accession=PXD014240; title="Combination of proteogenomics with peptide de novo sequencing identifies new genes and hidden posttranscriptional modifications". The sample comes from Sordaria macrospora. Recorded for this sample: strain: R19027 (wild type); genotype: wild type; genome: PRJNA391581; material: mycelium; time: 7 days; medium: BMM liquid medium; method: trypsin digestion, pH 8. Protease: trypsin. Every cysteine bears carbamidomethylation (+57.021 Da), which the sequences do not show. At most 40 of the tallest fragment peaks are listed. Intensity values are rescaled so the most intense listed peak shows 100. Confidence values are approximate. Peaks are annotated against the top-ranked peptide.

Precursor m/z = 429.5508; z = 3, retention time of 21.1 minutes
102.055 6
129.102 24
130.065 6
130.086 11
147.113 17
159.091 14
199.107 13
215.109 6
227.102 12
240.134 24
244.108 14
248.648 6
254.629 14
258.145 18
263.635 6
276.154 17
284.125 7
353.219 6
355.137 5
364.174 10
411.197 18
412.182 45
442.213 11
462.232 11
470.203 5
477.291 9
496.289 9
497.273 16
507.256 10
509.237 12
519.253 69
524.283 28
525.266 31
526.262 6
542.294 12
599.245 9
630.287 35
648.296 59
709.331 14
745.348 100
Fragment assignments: E immonium 102.06; y1-H2O 129.10; y1-NH3 130.09; y1 147.11; W immonium 159.09; internal-PE-CO 199.11; b4^2 215.11; internal-PE 227.10; b2-NH3 240.13; internal-GW 244.11; y2-H2O 258.15; y2 276.15; internal-PEG 284.13; y6-H2O^2 364.17; b4-H2O 411.20; b4-NH3 412.18; y3 462.23; internal-PEGW 470.20; y4 519.25; b5-H2O 524.28; b5-NH3 525.27; b5 542.29; internal-PEGWE 599.25; y5-H2O 630.29; y5 648.30; y6 745.35
Possible identities:
1) QKGDLPEGWEK (very strong)
Modifications: none
Formula: C57H87N15O19
Theoretical neutral mass: 1285.6303 Da
Cleavages seen: 7 of 10
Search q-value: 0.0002
Species: Sordaria macrospora
Order not shown by the fragments: Q1-D4